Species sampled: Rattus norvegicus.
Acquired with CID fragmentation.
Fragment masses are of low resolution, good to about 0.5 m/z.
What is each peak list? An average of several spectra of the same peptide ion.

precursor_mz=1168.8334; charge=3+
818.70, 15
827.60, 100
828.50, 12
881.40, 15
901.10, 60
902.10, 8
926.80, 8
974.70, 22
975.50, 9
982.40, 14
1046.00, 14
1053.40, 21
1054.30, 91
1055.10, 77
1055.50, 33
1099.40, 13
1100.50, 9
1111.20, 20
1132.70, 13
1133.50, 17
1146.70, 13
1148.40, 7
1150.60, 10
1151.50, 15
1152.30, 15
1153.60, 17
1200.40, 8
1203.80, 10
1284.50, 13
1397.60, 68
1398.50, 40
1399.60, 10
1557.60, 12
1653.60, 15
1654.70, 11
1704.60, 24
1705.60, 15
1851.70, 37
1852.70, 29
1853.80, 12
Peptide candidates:
* Q[Gln->pyro-Glu]TFTGHESDINAIC[Carbamidomethyl]FFPNGNAFATGSDDATC[Carbamidomethyl]R [fairly high]
Calculated mass: 3503.4783 Da
Explained intensity: 70%
Bonds covered: 11 of 31
Protein match: Guanine nucleotide-binding protein G(I)/G(S)/G(T) subunit beta-1 (Gnb1, P54311)
Protein positions: 220-251
Order not fixed by the main ion series: Q1-I10, P17-A21, G25-R32
Assigned peaks: 827.60 -> y(16)++, 881.40 -> y(8), 901.10 -> y(17)++, 926.80 -> b(16)++, 974.70 -> y(18)++ or b(17)++, 982.40 -> y(9), 1053.40 -> y(10), 1054.30 -> y(19)++, 1099.40 -> b(10), 1100.50 -> b(10) isotope, 1111.20 -> y(20)++, 1146.70 -> y(21)++, 1200.40 -> y(11), 1203.80 -> y(22)++, 1284.50 -> b(12), 1397.60 -> b(13), 1398.50 -> b(13) isotope, 1557.60 -> b(14), 1653.60 -> y(16), 1654.70 -> y(16) isotope, 1704.60 -> b(15), 1705.60 -> b(15) isotope, 1851.70 -> b(16), 1852.70 -> b(16) isotope